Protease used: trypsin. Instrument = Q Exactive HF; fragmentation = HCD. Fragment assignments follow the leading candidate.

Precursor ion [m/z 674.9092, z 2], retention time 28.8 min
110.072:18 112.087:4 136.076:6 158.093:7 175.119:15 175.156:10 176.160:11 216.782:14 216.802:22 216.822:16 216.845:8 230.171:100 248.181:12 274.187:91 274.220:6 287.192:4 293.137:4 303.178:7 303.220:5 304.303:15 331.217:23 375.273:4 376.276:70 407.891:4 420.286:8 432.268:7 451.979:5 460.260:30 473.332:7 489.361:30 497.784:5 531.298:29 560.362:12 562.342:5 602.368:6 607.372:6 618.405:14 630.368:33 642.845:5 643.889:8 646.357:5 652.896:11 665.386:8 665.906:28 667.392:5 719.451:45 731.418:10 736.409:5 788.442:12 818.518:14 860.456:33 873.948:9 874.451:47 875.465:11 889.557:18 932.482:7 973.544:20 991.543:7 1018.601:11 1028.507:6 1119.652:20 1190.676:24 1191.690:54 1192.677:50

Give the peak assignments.
376.276 → y1 +K[+229.1629]
489.361 → y2 +I
618.405 → y3 +E
719.451 → y4 +T
818.518 → y5 +V
889.557 → y6 +A
1018.601 → y7 +E
331.217 → b1 +[+229.1629]-T
460.260 → b2 +E
531.298 → b3 +A
630.368 → b4 +V
731.418 → b5 +T
860.456 → b6 +E
973.544 → b7 +I
303.220 → a1
432.268 → a2
602.368 → a4
665.906 → precursor-H2O++
230.171 → cleaved tag

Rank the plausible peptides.
1. [+229.1629]-TEAVTEIK[+229.1629]	near certain

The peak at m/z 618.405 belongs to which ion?
Peak at m/z 618.405, assigned y3: the last 3 residues (EIK), charge 1+.